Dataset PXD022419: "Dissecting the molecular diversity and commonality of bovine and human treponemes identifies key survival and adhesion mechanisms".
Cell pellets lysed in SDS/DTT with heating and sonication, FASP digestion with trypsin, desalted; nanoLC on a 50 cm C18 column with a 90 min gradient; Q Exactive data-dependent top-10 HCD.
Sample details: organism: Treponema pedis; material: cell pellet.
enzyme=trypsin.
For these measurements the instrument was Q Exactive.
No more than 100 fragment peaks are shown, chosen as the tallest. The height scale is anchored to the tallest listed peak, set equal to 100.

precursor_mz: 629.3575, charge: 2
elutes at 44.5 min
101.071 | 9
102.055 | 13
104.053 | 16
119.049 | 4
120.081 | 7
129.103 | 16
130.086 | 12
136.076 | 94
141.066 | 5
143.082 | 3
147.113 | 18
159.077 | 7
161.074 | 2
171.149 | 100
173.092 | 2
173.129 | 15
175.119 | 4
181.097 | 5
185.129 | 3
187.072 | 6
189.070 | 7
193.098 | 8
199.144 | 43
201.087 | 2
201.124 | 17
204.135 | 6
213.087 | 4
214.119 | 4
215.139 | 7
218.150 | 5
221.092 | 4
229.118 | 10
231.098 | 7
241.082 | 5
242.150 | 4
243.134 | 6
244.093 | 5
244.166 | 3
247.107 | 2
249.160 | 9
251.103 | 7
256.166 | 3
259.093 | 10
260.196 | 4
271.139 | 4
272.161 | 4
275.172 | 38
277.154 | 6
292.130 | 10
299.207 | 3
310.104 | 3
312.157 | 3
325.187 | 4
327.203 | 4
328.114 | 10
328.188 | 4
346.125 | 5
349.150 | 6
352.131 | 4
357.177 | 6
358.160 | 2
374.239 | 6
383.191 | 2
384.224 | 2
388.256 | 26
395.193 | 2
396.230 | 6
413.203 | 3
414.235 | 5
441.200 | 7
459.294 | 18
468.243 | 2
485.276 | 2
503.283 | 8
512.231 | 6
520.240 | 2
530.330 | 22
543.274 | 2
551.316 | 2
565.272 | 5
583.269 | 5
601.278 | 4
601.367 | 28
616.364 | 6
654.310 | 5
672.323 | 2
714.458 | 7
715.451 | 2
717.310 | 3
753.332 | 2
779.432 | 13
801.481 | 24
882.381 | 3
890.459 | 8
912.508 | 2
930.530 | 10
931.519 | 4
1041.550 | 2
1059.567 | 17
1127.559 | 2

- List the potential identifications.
  VVEESLAAAIGAK
Assignment confidence: confident, 99%

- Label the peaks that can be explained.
  102.055 → Imm-E
129.103 → y1-H2O
130.086 → y1-NH3
143.082 → int. AA
147.113 → y1
171.149 → a2
185.129 → int. LA
199.144 → b2
201.124 → y2-NH3
214.119 → int. AAA
218.150 → y2
229.118 → int. VE
231.098 → int. EE-CO
241.082 → int. EE-H2O
242.150 → int. AIG
256.166 → int. LAA
259.093 → int. EE
272.161 → int. SLA
275.172 → y3
327.203 → int. LAAA
328.114 → int. EES-H2O
328.188 → b3
346.125 → int. EES
358.160 → int. VEE
388.256 → y4
459.294 → y5
530.330 → y6
601.367 → y7
714.458 → y8
801.481 → y9
912.508 → y10-H2O
930.530 → y10
1041.550 → y11-H2O
1059.567 → y11
Likely also present: MGYQYIENLK (2+), giving b2 189.070, y2 260.196, b3 352.131, y3 374.239, y4 503.283, y5 616.364, y6 779.432